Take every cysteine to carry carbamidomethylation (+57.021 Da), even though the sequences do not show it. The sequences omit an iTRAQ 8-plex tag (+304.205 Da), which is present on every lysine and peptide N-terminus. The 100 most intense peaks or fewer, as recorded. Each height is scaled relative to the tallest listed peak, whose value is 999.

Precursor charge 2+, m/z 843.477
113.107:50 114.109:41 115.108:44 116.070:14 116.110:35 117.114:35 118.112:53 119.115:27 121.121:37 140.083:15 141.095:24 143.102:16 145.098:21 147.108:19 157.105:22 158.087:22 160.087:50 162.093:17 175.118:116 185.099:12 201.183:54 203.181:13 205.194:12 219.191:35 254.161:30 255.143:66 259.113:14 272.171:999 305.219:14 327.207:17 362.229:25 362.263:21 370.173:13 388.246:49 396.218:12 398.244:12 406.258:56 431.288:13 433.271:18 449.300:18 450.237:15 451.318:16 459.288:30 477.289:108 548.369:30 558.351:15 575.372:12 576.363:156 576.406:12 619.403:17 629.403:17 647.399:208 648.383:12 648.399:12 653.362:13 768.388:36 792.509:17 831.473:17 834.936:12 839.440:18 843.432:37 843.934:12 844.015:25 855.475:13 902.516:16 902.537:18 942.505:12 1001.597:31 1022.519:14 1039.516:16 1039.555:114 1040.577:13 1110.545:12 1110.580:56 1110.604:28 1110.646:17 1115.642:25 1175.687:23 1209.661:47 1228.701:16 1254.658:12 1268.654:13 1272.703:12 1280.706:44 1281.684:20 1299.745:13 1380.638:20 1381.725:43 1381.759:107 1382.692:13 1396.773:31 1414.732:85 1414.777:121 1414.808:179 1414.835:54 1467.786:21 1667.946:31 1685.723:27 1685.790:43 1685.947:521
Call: TAVAPSAVNLADPR
Match probability: 99%
Lower-ranked matches: none
Monoisotopic mass: 1684.9415 Da | Intensity explained: 68% | Bond coverage: 13 of 13 | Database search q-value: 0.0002 | Protein: Serine/arginine repetitive matrix protein 2 (Srrm2, Q8BTI8) | Position in protein: 2227-2240 | Precursor neutral mass: 1684.939 Da
Fragment ions:
tag reporter: 113.107
tag reporter: 114.109
tag reporter: 115.108
tag reporter: 116.110
tag reporter: 117.114
tag reporter: 118.112
tag reporter: 119.115
tag reporter: 121.121
y1: 175.118
y2-H2O: 254.161
y2-NH3: 255.143
y2: 272.171
y3-NH3: 370.173
b1: 406.258
a2: 449.300
b2-H2O: 459.288
b2: 477.289
a3: 548.369
b3-H2O: 558.351
b3: 576.363
a4: 619.403
b4-H2O: 629.403
b4: 647.399
b4 isotope: 648.399
b6: 831.473
y8: 855.475
b7: 902.516
y9: 942.505
b8: 1001.597
y10-NH3: 1022.519
y10: 1039.555
y11: 1110.580
b9: 1115.642
y12: 1209.661
b10: 1228.701
y13: 1280.706
b11: 1299.745
b12-H2O: 1396.773
b12: 1414.777
prec: 1685.947

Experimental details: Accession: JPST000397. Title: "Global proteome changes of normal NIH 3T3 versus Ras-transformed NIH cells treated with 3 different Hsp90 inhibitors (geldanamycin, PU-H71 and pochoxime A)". Source organism: Mus musculus. Experimental condition: material: cultured fibroblast cells; time: 24 h treatment; medium: DMEM with 10% fetal bovine serum; mixed in run: normal NIH-3T3 and Ras-transformed NIH-3T3 cells treated with vehicle (DMSO), geldanamycin, PU-H71 or pochoxime A. Protein cleavage by trypsin. The instrument used was TripleTOF 5600.